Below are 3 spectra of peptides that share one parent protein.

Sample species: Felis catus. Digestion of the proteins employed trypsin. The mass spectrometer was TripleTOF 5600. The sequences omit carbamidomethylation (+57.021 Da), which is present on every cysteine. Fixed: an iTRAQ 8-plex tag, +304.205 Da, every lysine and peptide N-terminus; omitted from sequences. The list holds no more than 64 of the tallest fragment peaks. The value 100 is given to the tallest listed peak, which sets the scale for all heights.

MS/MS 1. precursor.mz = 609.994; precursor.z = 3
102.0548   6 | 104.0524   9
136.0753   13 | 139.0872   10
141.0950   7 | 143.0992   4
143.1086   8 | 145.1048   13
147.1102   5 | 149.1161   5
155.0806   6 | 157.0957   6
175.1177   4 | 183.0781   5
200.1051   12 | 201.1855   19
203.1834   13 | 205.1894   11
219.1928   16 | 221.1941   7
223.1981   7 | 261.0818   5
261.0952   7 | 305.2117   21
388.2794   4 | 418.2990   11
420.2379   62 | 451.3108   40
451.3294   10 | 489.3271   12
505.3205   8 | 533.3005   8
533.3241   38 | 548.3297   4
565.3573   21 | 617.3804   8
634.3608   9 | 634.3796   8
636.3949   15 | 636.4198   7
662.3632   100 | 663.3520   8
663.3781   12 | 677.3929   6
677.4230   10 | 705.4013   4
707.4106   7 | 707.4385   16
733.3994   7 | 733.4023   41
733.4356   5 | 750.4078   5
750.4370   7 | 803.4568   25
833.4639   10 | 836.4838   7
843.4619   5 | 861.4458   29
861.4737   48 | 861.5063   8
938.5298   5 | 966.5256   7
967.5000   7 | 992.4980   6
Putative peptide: DLEAQMEAANK
Confidence: 99%
Labelled peaks: 451.3108 y_1, 565.3573 y_2, 636.3949 y_3, 707.4385 y_4, 836.4838 y_5, 967.5000 y_6, 420.2379 b_1, 533.3241 b_2, 662.3632 b_3, 733.4023 b_4, 861.4737 b_5, 992.4980 b_6, 548.3297 y_2-NH3, 843.4619 b_5-H2O, 505.3205 a_2, 634.3796 a_3, 705.4013 a_4, 833.4639 a_5, 102.0548 imm(E), 104.0524 imm(M), 305.2117 intact tag

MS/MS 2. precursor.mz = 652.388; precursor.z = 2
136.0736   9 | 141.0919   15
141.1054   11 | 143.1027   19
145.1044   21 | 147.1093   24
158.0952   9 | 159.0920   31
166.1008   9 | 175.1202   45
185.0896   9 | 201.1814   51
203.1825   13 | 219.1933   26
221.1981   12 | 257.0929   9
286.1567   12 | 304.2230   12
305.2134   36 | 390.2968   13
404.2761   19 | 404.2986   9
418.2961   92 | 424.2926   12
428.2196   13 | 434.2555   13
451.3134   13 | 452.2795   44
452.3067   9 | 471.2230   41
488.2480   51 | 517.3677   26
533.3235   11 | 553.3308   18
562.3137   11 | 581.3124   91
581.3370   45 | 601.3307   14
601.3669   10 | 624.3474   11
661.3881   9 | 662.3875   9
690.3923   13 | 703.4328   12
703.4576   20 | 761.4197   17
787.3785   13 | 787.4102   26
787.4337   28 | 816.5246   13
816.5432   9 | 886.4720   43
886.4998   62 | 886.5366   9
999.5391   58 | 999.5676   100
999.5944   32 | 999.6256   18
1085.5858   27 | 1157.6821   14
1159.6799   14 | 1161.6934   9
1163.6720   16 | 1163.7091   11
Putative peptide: LVWIPSER
Confidence: 99%
Labelled peaks: 175.1202 y_1, 488.2480 y_4, 601.3307 y_5, 787.4102 y_6, 886.4720 y_7, 418.2961 b_1, 517.3677 b_2, 703.4328 b_3, 816.5246 b_4, 158.0952 y_1-NH3, 471.2230 y_4-NH3, 390.2968 a_1, 159.0920 imm(W), 305.2134 intact tag

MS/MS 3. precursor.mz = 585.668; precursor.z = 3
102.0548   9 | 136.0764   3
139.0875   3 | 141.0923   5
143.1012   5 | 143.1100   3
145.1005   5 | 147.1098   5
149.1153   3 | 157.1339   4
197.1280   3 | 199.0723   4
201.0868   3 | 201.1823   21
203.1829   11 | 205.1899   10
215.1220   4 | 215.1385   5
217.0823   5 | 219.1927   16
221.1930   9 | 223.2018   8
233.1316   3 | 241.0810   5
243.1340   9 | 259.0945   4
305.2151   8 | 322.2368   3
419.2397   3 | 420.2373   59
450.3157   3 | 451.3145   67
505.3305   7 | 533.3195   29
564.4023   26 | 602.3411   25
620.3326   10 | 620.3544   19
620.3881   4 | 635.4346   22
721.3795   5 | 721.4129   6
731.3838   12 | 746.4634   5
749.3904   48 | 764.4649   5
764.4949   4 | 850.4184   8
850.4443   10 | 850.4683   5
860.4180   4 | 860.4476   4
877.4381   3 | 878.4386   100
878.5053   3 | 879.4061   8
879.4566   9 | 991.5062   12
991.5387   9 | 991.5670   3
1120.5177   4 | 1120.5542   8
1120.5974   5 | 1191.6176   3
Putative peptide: DLSEELEALK
Confidence: 99%
Labelled peaks: 451.3145 y_1, 564.4023 y_2, 635.4346 y_3, 764.4949 y_4, 420.2373 b_1, 533.3195 b_2, 620.3544 b_3, 749.3904 b_4, 878.4386 b_5, 991.5387 b_6, 1120.5542 b_7, 1191.6176 b_8, 746.4634 y_4-H2O, 602.3411 b_3-H2O, 731.3838 b_4-H2O, 860.4180 b_5-H2O, 505.3305 a_2, 850.4443 a_5, 199.0723 internal SE-H2O, 201.0868 internal EA, 215.1385 internal EL-CO, 217.0823 internal SE, 243.1340 internal EL, 102.0548 imm(E)

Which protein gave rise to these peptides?
Myosin heavy chain 10 (MYH10, A0ABI7Z1Y0).